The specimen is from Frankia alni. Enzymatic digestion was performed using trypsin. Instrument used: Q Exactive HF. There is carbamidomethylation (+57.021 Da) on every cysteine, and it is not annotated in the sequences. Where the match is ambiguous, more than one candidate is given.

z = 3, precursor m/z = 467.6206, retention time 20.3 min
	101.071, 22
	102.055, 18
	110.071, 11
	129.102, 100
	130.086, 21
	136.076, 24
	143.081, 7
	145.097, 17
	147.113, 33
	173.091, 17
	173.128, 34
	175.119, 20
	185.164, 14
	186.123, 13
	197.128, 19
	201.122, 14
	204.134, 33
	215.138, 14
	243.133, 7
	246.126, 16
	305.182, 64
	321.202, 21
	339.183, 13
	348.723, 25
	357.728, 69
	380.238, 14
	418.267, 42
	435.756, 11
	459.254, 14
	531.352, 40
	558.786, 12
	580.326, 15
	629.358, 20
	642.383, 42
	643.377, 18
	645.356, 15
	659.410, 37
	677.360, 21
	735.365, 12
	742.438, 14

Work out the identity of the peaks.
147.11 y1 +K; 204.13 y2 +G; 305.18 y3 +T; 418.27 y4 +I; 531.35 y5 +I; 659.41 y6 +Q; 643.38 b6; 742.44 b7 +V; 435.76 b8++ +Q; 129.10 y1-H2O; 130.09 y1-NH3; 186.12 y2-H2O; 201.12 y4-NH3++; 642.38 y6-NH3; 321.20 y6-H2O++; 197.13 int IT-H2O; 215.14 int IT; 101.07 Q immonium

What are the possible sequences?
IKKGDTVQIITGK [0.99]

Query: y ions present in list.
y1, y2, y3, y4, y5 and y6.

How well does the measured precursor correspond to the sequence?
A theoretical m/z of 467.6206 puts the error at +0.1 ppm.